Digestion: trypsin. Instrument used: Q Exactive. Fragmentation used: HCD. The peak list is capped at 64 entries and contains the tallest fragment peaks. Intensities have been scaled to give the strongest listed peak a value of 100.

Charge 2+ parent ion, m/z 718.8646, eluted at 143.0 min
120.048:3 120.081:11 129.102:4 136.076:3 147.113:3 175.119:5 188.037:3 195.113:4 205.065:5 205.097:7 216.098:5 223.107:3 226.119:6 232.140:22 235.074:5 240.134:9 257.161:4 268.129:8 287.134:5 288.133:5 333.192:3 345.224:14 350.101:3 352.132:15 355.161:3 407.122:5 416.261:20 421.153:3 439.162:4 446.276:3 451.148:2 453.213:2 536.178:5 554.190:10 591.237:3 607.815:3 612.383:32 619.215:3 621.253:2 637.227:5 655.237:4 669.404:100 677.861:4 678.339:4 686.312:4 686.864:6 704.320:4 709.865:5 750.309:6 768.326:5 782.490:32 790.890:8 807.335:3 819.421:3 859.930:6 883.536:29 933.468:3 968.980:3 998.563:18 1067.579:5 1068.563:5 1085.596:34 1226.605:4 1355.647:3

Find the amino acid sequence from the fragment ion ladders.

The neutral mass of the precursor (m/z 718.8646, 2+) is 1435.715 Da.

y ions read from the C-terminal end; the starting point is water plus a proton (19.018):
y1 175.119: +156.101 = R
y2 232.140: +57.021 = G
y3 345.224: +113.084 = L/I
y4 416.261: +71.037 = A
y6 612.383: +196.122 = a gap that fits P + V (order open)
y7 669.404: +57.021 = G
y8 782.490: +113.086 = L/I
y9 883.536: +101.046 = T
y10 998.563: +115.027 = D
y11 1085.596: +87.033 = S
Difference between MH+ and the last y ion: 351.13 = an unread stretch

Reading the b ions from the N-terminus, with a proton (1.007) as the start:
b2 205.097: +204.090 = a gap that fits F + G (order open)
b3 352.132: +147.035 = M(+15.99)
b4 439.162: +87.030 = S
b5 554.190: +115.028 = D
b6 655.237: +101.047 = T
b7 768.326: +113.089 = L/I

The steps fix <gap 204.090>M(+15.99)SDTLG<gap 196.122>ALGR, where a mass stands for residues that they leave open. Read L as L or I.

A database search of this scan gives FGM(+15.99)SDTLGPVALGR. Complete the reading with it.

204.090: FG, 204.090 by calculation
196.122: PV, 196.121 by calculation
Its calculated mass is 1435.713 Da, and the precursor gives 1435.715.

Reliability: firm
Ions assigned:
  175.12 y1 +R
  232.14 y2 +G
  345.22 y3 +L
  416.26 y4 +A
  612.38 y6 +PV
  669.40 y7 +G
  782.49 y8 +L
  883.54 y9 +T
  998.56 y10 +D
  1085.60 y11 +S
  205.10 b2 +FG
  352.13 b3 +M(+15.99)
  439.16 b4 +S
  554.19 b5 +D
  655.24 b6 +T
  768.33 b7 +L
  1067.58 y11-H2O
  1068.56 y11-NH3
  607.82 y12-H2O^2+
  288.13 b3-CH4SO
  421.15 b4-H2O
  536.18 b5-H2O
  591.24 b6-CH4SO
  637.23 b6-H2O
  704.32 b7-CH4SO
  750.31 b7-H2O
  807.34 b8-H2O
  686.86 prec-CH4SO^2+
  205.07 GM(+15.99) internal
  235.07 M(+15.99)S internal
  350.10 M(+15.99)SD internal
  407.12 GM(+15.99)SD internal
  451.15 M(+15.99)SDT internal
  120.08 imm. F